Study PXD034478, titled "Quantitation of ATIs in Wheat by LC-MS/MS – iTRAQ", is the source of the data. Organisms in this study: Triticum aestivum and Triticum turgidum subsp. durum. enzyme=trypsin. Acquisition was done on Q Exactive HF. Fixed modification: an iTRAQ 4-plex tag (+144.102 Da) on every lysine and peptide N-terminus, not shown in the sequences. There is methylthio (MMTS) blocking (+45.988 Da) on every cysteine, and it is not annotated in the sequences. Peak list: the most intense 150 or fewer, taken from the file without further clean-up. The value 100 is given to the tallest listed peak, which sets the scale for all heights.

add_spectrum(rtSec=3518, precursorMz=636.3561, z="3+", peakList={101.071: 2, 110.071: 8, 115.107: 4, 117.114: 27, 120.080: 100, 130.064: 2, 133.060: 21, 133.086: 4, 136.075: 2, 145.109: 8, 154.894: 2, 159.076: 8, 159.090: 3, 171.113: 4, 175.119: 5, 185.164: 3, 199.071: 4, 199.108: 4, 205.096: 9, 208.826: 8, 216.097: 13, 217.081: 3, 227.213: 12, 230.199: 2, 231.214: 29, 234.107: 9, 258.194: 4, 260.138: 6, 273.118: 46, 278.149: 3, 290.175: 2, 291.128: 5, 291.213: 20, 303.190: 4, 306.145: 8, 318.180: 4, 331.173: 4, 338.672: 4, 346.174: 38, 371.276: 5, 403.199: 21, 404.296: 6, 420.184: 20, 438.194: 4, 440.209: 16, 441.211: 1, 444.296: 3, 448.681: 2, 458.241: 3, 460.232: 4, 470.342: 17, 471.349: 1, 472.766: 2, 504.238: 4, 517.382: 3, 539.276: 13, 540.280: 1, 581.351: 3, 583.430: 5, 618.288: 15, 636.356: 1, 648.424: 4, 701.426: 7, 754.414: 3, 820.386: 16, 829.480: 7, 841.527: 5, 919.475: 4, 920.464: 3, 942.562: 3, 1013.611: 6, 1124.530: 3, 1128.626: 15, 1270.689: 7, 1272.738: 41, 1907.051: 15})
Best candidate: LLVLGGSGFVGSHVCK, 99%
Calculated monoisotopic mass: 1906.0412 Da
Error: +2.7 ppm
Matched intensity: 38%
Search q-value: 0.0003
Stretches of unproven order: G5-G8, G11-S12
Peak labels: 110.07 is immonium H, 115.11 is reporter, 117.11 is reporter, 120.08 is immonium F, 145.11 is cleaved tag, 230.20 is a1, 258.19 is b1, 291.21 is y1, 338.67 is y4^2+, 371.28 is b2, 440.21 is y2, 441.21 is y2 isotope, 460.23 is y7^2+, 470.34 is b3, 471.35 is b3 isotope, 539.28 is y3, 540.28 is y3 isotope, 583.43 is b4, 636.36 is precursor^3+, 820.39 is y6, 841.53 is b8, 919.48 is y7, 1907.05 is precursor